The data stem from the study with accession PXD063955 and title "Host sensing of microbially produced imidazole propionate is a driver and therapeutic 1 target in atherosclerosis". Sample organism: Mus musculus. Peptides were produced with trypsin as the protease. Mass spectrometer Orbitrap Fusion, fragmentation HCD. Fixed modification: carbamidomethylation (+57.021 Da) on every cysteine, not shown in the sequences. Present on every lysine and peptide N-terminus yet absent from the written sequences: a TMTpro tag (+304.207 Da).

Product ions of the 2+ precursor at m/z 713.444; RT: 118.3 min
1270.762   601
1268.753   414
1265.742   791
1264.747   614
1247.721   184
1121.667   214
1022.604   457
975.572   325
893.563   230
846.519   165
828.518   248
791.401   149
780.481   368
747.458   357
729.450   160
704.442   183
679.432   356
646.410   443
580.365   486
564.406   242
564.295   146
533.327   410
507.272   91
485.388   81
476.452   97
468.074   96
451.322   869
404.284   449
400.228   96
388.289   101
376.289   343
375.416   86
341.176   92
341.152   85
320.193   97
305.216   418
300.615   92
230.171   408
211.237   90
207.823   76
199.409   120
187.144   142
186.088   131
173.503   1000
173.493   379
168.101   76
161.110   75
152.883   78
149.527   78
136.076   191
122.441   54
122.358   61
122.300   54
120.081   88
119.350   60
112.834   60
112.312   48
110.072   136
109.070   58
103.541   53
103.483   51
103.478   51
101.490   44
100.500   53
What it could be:
1) VEITVEK: 85%
2) VELTVEK: 15%
The I/L forms fit the peaks equally well.
Modifications: only the fixed ones
Explained intensity: 44%
Residues whose order the peaks leave open: none
Annotated peaks for the first candidate: 451.322 -> y1, 580.365 -> y2, 679.432 -> y3, 780.481 -> y4, 893.563 -> y5, 1022.604 -> y6, 404.284 -> b1, 533.327 -> b2, 646.410 -> b3, 747.458 -> b4, 846.519 -> b5, 975.572 -> b6, 729.450 -> b4-H2O, 828.518 -> b5-H2O, 376.289 -> a1, 704.442 -> prec-H2O++, 305.216 -> intact tag